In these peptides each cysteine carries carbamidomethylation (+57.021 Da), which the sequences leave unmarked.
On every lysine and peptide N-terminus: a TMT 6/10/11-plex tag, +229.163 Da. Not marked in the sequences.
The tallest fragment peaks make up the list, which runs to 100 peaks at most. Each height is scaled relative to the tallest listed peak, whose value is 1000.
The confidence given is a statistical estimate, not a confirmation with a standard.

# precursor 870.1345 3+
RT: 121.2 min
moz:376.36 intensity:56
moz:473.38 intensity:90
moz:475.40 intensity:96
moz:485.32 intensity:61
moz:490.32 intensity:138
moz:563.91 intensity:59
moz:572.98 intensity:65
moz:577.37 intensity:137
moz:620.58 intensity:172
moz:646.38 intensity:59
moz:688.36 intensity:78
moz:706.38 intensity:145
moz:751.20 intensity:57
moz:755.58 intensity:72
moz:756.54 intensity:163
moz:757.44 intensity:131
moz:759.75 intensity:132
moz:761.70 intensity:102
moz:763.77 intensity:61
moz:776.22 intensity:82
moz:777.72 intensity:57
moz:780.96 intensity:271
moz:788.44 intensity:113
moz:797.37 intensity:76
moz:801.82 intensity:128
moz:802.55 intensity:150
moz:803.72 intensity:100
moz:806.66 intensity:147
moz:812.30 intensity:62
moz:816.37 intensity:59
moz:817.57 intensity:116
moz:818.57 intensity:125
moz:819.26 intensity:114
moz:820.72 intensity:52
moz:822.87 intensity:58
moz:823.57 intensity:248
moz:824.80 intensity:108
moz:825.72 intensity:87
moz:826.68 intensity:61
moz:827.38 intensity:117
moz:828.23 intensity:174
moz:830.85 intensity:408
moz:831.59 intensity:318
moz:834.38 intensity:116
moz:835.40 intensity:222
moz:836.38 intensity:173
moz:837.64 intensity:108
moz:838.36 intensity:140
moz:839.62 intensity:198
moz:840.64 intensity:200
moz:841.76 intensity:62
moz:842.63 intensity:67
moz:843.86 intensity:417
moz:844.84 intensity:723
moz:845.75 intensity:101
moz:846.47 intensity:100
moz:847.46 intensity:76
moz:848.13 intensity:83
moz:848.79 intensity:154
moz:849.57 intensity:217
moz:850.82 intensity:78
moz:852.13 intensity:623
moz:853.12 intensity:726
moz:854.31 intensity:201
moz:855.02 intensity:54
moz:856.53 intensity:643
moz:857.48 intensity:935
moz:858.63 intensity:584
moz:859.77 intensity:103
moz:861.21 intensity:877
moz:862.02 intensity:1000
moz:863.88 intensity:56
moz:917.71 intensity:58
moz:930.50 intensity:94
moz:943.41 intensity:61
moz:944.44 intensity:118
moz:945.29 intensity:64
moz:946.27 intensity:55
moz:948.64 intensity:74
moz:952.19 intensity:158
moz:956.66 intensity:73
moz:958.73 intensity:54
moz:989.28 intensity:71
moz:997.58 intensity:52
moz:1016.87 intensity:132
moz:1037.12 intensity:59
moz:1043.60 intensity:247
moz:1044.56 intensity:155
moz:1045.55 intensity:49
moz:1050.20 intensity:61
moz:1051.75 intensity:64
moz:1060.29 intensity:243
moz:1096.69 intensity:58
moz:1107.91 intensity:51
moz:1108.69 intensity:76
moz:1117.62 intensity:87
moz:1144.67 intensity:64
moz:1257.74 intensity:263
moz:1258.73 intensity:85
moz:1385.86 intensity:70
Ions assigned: 376.36 [y1]; 490.32 [y2]; 577.37 [y3]; 706.38 [y4]; 835.40 [y5]; 948.64 [y6]; 475.40 [b3]; 944.44 [b8]; 1043.60 [b9]; 1144.67 [b10]; 572.98 [b10²⁺]; 1257.74 [b11]; 1385.86 [b12]; 830.85 [b14²⁺]; 952.19 [b16²⁺]; 1016.87 [b17²⁺]; 1060.29 [b18²⁺]; 930.50 [y6-H2O]; 827.38 [b7-H2O]; 620.58 [b11-H2O²⁺]; 945.29 [b8 iso1]; 1044.56 [b9 iso1]; 1258.73 [b11 iso1]
Proposed peptides:
1. TGSPGSEVVTLQQFLEESNK	90%
PTMs: only the fixed ones | Calculated mass: 2607.3798 Da | Mass error: +0.7 ppm | Bonds covered: 12 of 19 | Protein match: Girdin (CCDC88A, Q3V6T2) | Position in protein: 1673-1692 | Precursor neutral mass: 2607.382 Da | Order taken from the database: T1-S3, P4-V8, Q13-F14

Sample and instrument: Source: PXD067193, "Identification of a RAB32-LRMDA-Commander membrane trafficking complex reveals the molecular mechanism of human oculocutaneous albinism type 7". Species: Homo sapiens. Sample details: material: GFP-trap pulldown from cultured cells; treatment: GFP-trap pull-down; method: TMT 10plex, high-pH fractionated, SPS-MS3, Proteome Discoverer result file. Digestion: trypsin. Fragmented using CID. Expect fragment mass errors of up to 0.5 m/z.